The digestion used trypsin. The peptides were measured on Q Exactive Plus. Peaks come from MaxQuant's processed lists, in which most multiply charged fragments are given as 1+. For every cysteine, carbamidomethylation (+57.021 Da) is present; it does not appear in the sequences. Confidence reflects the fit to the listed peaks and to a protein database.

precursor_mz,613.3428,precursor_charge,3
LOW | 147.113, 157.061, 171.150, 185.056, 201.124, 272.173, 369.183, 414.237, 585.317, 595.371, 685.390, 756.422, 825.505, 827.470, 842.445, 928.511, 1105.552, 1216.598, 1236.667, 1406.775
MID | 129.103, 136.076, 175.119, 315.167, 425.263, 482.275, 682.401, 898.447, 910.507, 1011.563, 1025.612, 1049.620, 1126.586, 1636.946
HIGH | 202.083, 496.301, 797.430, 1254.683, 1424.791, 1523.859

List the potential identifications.
* SNIVGIKDTIDSVAHLR (prob. 99%)

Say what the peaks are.
175.119  y1
185.056  b2-NH3
202.083  b2
315.167  b3
414.237  b4
425.263  y3
496.301  y4
595.371  y5
682.401  y6
797.430  y7
827.470  b8
910.507  y8
928.511  b9
1011.563  y9
1126.586  y10
1236.667  y11-H2O
1254.683  y11
1406.775  y13-H2O
1424.791  y13
1523.859  y14
1636.946  y15

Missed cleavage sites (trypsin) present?
1; cleavage was missed after K7.

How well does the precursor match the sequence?
Error +0.4 ppm vs. calculated m/z 613.3425.

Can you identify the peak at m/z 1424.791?
m/z 1424.791 is assigned as y13, that is, the last 13 residues (GIKDTIDSVAHLR), charge 1+.